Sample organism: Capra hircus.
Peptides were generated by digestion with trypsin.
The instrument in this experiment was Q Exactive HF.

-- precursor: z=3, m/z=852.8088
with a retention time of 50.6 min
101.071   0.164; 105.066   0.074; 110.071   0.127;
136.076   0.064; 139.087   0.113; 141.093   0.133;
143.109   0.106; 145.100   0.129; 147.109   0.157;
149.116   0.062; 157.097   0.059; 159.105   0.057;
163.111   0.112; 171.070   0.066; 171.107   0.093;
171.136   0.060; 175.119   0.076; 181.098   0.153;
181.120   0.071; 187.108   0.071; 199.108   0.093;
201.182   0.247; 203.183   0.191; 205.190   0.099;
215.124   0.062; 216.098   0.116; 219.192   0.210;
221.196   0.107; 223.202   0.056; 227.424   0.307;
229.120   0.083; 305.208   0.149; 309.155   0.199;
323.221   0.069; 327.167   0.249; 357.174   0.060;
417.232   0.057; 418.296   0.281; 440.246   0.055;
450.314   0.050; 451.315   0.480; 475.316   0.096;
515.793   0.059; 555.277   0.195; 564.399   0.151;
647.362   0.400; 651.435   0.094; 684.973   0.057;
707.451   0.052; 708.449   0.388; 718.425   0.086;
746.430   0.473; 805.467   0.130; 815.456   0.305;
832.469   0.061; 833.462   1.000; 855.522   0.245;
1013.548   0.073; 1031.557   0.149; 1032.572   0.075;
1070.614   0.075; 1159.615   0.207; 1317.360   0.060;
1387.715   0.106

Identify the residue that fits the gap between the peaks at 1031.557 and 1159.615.
Observed difference: 128.058. Matching residue: glutamine (Q). Residue mass: 128.059.

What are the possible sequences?
[iTRAQ8plex]-LGGDVSPTQIDVSQFGSLK[iTRAQ8plex]
How sure: very strong

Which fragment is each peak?
m/z 451.315: y1 +K[iTRAQ8plex]
m/z 564.399: y2 +L
m/z 651.435: y3 +S
m/z 708.449: y4 +G
m/z 855.522: y5 +F
m/z 1070.614: y7 +SQ
m/z 418.296: b1 +[iTRAQ8plex]-L
m/z 475.316: b2 +G
m/z 647.362: b4 +GD
m/z 746.430: b5 +V
m/z 833.462: b6 +S
m/z 1031.557: b8 +PT
m/z 1159.615: b9 +Q
m/z 1387.715: b11 +ID
m/z 815.456: b6-H2O
m/z 1013.548: b8-H2O
m/z 805.467: a6
m/z 181.098: PT-H2O internal
m/z 187.108: VS internal
m/z 199.108: PT internal
m/z 216.098: SQ internal
m/z 309.155: PTQ-H2O internal
m/z 327.167: PTQ internal
m/z 357.174: QID internal
m/z 440.246: PTQI internal
m/z 555.277: PTQID internal
m/z 101.071: immonium Q
m/z 305.208: tag ion

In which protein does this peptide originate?
Microtubule associated protein 1B (MAP1B, A0A452EI94), residues 1496 to 1514.